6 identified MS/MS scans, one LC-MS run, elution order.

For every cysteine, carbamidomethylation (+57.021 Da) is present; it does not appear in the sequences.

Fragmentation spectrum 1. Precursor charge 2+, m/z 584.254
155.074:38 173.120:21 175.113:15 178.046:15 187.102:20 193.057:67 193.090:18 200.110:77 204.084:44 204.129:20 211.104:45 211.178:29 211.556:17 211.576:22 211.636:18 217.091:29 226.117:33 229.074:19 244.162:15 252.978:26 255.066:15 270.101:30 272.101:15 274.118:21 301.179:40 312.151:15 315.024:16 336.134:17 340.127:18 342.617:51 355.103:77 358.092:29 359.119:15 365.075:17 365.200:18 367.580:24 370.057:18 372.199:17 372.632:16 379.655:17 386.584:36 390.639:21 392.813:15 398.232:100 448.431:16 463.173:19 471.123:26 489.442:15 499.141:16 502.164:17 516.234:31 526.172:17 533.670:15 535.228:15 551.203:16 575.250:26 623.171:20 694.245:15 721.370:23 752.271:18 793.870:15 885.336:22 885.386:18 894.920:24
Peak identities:
244.162 → y2
301.179 → y3
398.232 → y4
575.250 → parent-H2O 2+
752.271 → b8-H2O
885.386 → y9
Candidate sequences:
1. QGPDGEGEPGPK [90%]

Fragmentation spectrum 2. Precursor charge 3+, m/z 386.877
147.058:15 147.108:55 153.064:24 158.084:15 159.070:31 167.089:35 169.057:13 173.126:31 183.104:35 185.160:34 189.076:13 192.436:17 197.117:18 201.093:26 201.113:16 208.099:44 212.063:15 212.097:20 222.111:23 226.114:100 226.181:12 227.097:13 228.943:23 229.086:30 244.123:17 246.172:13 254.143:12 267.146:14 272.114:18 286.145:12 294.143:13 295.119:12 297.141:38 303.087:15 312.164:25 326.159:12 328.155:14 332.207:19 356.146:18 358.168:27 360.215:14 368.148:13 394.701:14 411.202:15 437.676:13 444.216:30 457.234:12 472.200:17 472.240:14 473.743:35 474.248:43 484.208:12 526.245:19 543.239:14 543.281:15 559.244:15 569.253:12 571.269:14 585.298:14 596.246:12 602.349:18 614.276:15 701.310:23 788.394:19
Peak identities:
147.108 → y1
185.160 → a2
246.172 → y2
360.215 → y3
394.701 → y7 2+
457.234 → b9 2+
473.743 → y9 2+
474.248 → y4
602.349 → y5
788.394 → y7
Candidate sequences:
1. VLSAADKNNVK [90%]

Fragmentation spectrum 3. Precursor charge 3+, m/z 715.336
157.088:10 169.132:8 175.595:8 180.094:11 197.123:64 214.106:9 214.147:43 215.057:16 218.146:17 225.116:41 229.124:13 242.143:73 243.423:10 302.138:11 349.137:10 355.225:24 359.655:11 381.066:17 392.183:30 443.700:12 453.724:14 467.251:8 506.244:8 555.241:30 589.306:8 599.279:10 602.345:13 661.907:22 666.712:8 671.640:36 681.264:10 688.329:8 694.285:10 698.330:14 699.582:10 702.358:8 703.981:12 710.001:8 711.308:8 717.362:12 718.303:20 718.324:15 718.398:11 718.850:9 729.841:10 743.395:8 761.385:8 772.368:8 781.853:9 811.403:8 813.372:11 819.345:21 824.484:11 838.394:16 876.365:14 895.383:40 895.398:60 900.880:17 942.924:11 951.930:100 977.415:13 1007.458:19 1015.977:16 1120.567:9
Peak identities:
214.147 → a2
218.146 → y2
225.116 → b2-NH3
242.143 → b2
355.225 → b3
772.368 → y13-H2O 2+
838.394 → y14 2+
876.365 → y7
895.398 → y15 2+
942.924 → y16-H2O 2+
951.930 → y16 2+
977.415 → y8
1007.458 → y17-NH3 2+
1015.977 → y17 2+
Candidate sequences:
1. LQLNNLRAEDTATYYCAK [90%]

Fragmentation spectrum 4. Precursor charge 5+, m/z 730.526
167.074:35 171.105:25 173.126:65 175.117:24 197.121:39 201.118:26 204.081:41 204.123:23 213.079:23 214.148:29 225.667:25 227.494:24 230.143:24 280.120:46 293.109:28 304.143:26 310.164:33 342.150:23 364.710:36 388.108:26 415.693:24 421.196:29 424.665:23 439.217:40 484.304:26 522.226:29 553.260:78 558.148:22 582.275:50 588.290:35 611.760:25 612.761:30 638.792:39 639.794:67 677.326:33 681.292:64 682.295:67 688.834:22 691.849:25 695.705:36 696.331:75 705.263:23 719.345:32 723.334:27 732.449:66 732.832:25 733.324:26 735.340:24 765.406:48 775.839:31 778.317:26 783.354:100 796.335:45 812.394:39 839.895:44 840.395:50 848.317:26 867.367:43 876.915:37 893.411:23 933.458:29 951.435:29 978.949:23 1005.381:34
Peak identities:
310.164 → y2
439.217 → b4
553.260 → b5
582.275 → y10 2+
639.794 → y11 2+
682.295 → b6
696.331 → y12 2+
735.340 → y6
778.317 → b7-H2O
796.335 → b7
867.367 → b8
Candidate sequences:
1. HTTVNENAPDQKDEYELLCLDGSRQPVDNYK [90%]

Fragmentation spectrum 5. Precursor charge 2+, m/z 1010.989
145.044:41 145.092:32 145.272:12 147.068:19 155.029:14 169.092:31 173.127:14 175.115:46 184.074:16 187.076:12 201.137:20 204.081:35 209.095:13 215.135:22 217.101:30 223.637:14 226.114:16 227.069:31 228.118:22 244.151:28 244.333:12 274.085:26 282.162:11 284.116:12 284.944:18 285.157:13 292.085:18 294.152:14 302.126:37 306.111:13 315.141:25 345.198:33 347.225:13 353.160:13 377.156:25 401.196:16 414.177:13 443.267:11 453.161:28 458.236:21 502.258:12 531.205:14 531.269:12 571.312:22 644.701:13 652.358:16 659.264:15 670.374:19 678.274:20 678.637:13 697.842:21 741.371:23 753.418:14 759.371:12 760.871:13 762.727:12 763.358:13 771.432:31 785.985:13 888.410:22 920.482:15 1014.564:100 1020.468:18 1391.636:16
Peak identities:
145.092 → a2
175.115 → y1
284.116 → b3-H2O
302.126 → b3
401.196 → b4
741.371 → b7-H2O
759.371 → b7
1391.636 → y11
Candidate sequences:
1. TAEVTKEQLEEFEAQLR [90%]

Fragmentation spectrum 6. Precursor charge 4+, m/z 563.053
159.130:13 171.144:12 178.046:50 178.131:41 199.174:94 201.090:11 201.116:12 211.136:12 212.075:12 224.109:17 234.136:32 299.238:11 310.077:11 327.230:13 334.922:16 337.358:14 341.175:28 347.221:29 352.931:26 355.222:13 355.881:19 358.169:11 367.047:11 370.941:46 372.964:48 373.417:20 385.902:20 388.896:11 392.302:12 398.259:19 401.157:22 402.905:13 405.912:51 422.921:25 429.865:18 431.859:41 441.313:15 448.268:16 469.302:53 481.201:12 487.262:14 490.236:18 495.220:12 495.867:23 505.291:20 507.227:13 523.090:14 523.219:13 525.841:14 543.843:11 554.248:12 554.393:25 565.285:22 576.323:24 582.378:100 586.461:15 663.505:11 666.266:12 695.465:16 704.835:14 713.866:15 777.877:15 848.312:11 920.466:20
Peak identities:
211.136 → b2-NH3
234.136 → y2
299.238 → a3
327.230 → b3
347.221 → y3
355.222 → int(VAAL)
398.259 → b4
441.313 → a5
448.268 → y4
469.302 → b5
481.201 → int(HIDD)
505.291 → y5
554.393 → a6
576.323 → y6
582.378 → b6
695.465 → b7
704.835 → y14-NH3 2+
777.877 → y15 2+
Candidate sequences:
1. KVVAALIEAANHIDDIAGTLSK [90%]

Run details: Organism: Gallus gallus. Laying hens under chronic cyclic heat stress were raised at low or high stocking density and fed diets with 0, 74 or 148 g/kg germinated paddy rice in a 2 × 3 factorial design. Serum was sampled at 0, 7 and 14 weeks and analysed by shotgun proteomics to find proteins responding to density and diet. Serum proteins reduced with DTT, alkylated with iodoacetamide, trypsin-digested; nanoLC on C18 (30 min gradient) coupled to Bruker impact II Q-TOF, positive-mode CID MS/MS; each sample injected in triplicate. Experimental condition: strain: Hy-line Brown; material: serum; heat stress: chronic cyclic 27-35 °C; method: nanoLC-MS/MS Q-TOF positive mode. The peptides come from proteins digested with trypsin.